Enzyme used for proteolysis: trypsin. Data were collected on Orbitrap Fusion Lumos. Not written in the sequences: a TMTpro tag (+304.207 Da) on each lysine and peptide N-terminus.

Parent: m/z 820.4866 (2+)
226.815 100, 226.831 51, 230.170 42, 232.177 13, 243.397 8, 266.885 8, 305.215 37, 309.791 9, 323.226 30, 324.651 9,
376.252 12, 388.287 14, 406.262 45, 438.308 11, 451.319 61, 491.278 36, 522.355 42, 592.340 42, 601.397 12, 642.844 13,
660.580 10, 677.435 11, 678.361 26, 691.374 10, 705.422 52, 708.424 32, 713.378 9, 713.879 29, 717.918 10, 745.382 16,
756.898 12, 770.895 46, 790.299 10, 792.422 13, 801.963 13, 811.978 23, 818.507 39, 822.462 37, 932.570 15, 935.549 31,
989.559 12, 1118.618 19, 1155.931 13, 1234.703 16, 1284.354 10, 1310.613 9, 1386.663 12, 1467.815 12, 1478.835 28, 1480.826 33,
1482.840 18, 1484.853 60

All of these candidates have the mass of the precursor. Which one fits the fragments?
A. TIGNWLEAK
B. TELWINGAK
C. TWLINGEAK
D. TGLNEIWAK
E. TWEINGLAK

TWLINGEAK, choice C. Matched b and y ion counts: 6 for A, 5 for B, 12 for C, 6 for D and 6 for E.

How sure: 99%
Annotated peaks: whole tag 305.215; b1 406.262; y1 451.319; y2 522.355; b2 592.340; a3 677.435; b3 705.422; y4 708.424; parent-NH3^2 811.978; b4 818.507; y5 822.462; y6 935.549; b6 989.559; b7 1118.618; y8 1234.703